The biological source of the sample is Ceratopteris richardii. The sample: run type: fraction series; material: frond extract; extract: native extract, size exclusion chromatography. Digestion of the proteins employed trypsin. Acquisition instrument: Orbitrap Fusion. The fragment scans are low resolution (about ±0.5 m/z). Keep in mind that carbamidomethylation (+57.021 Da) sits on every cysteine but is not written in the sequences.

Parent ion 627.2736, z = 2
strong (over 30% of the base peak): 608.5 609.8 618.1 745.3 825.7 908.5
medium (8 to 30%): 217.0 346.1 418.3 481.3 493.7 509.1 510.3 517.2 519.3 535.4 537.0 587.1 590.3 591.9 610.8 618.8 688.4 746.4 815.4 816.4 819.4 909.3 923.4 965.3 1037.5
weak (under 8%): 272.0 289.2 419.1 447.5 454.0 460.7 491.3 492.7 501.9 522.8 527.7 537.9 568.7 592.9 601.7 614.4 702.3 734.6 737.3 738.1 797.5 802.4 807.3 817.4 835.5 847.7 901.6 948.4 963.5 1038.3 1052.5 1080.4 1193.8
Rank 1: TDEYGGNVENR
Match probability: 0.99
Modifications: none
Formula: C50H76N16O22
Theoretical neutral mass: 1252.5320 Da
Precursor error: +0.5 ppm
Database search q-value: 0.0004
Species: Ceratopteris richardii
Precursor neutral mass: 1252.533 Da
Annotation: 289.2: y(2), 418.3: y(3), 517.2: y(4), 688.4: y(6), 745.3: y(7), 908.5: y(8), 1037.5: y(9), 519.3: y(9)++, 217.0: b(2), 346.1: b(3), 509.1: b(4), 737.3: b(7), 965.3: b(9), 614.4: y(5)-NH3, 491.3: b(4)-H2O, 948.4: b(9)-NH3, 618.1: p-H2O++, 419.1: y(3) isotope, 746.4: y(7) isotope, 909.3: y(8) isotope, 1038.3: y(9) isotope